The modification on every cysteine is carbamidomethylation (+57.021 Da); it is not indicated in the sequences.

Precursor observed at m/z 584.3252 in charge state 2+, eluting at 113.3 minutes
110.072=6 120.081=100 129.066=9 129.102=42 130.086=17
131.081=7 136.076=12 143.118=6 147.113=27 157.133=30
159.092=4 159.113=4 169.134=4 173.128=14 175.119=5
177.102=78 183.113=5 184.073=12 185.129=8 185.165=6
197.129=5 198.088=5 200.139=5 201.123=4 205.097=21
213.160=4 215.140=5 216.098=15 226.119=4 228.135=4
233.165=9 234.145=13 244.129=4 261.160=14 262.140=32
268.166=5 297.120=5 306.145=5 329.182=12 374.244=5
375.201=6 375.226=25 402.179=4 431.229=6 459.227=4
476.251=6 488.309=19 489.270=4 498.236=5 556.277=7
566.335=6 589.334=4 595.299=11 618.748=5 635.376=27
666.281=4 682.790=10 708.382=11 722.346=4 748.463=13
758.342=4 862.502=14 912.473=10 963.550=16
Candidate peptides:
  GFTNLFILDK 99%
Mods: none
Bonds covered: 8 of 9
Observed mass: 1166.636 Da
Specificity: one end was not made by the enzyme
Order not fixed by the main ion series: G1-F2
Peaks accounted for: F immonium at 120.081 | y1-18 at 129.102 | y1-17 at 130.086 | y1 at 147.113 | a2 at 177.102 | int TN-18 at 198.088 | int NL-28 at 200.139 | b2 at 205.097 | int TN at 216.098 | int NL at 228.135 | int LF-28 at 233.165 | y2-18 at 244.129 | int LF at 261.160 | y2 at 262.140 | b3 at 306.145 | int TNL at 329.182 | int LFI at 374.244 | int NLF at 375.201 | y3 at 375.226 | b4-18 at 402.179 | int FTNL at 476.251 | y4 at 488.309 | int FILD at 489.270 | y5 at 635.376 | y6 at 748.463 | y7 at 862.502 | y8 at 963.550

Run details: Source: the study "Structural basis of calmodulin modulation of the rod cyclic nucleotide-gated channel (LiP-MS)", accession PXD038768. Organism: Bos taurus. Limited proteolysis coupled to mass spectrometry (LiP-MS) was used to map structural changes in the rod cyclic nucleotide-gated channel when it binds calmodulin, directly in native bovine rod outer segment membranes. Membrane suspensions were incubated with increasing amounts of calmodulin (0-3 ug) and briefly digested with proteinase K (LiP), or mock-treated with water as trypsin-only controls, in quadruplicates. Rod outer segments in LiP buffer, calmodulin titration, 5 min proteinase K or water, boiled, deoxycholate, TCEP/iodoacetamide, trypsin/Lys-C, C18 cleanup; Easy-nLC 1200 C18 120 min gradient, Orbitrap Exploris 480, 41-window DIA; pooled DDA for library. Recorded for this sample: material: rod outer segment membranes. The enzyme used for digestion was trypsin. How were the spectra acquired? On Orbitrap Exploris 480, using HCD.